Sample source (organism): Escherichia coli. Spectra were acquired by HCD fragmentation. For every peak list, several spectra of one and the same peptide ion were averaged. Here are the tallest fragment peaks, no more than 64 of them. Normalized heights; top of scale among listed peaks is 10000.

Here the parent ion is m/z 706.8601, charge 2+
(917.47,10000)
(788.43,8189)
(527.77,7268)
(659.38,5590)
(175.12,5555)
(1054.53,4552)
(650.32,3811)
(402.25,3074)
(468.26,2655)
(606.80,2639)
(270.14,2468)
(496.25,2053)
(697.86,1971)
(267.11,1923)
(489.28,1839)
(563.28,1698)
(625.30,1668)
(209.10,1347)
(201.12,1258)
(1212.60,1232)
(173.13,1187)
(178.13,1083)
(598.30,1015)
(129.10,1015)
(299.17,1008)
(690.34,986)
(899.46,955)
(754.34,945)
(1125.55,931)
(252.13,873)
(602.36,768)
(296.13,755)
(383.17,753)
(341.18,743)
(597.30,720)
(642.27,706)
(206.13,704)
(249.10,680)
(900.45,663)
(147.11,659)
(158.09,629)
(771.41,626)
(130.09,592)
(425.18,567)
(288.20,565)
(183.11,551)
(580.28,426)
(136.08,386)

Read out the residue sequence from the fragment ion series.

The precursor sits at m/z 706.8601 with charge 2+, so the neutral mass is 1411.706 Da.

y ions, from the C-terminus, starting at water plus a proton (19.018):
y1 175.12: +156.10 = R
y2 288.20: +113.08 = L/I
y3 402.25: +114.05 = N
y4 489.28: +87.03 = S
y5 602.36: +113.08 = L/I
y6 659.38: +57.02 = G
y7 788.43: +129.05 = E
y8 917.47: +129.04 = E
y9 1054.53: +137.06 = H
y11 1212.60: +158.07 = a gap consistent with A + S, or G + T
Subtract the last y ion from the whole peptide (MH+): 200.11 = a gap consistent with L/I + S, or T + V

We read the b series from the N-terminus, starting from a proton (1.007):
b2 201.12: +200.11 = a gap consistent with L/I + S, or T + V
b(n) 496.25: +295.13 = a stretch of undetermined residues
b(n) 625.30: +129.05 = E
b(n) 754.34: +129.04 = E

Sequence with mass gaps: [200.11][158.07]HEEGLSNLR. Read L as L or I.

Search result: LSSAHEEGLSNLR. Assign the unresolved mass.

LS accounts for the 200.11 gap (calc. 200.116).
SA accounts for the 158.07 gap (calc. 158.069).
Calculated mass 1411.706 Da; observed 1411.706 Da.

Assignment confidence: 99%
Ions assigned:
158.09 y1-17
173.13 a2
175.12 y1
183.11 b2-18
201.12 b2
209.10 int AH
249.10 int HE-18
267.11 int HE
270.14 b3-18
288.20 y2
296.13 int SAH
341.18 b4-18
383.17 int SSAH
402.25 y3
425.18 int SAHE
468.26 a5
489.28 y4
496.25 b5
527.77 y9(2+)
597.30 a6
602.36 y5
606.80 y11(2+)
625.30 b6
650.32 y12(2+)
659.38 y6
697.86 parent-18(2+)
754.34 b7
771.41 y7-17
788.43 y7
899.46 y8-18
900.45 y8-18 iso1
917.47 y8
1054.53 y9
1212.60 y11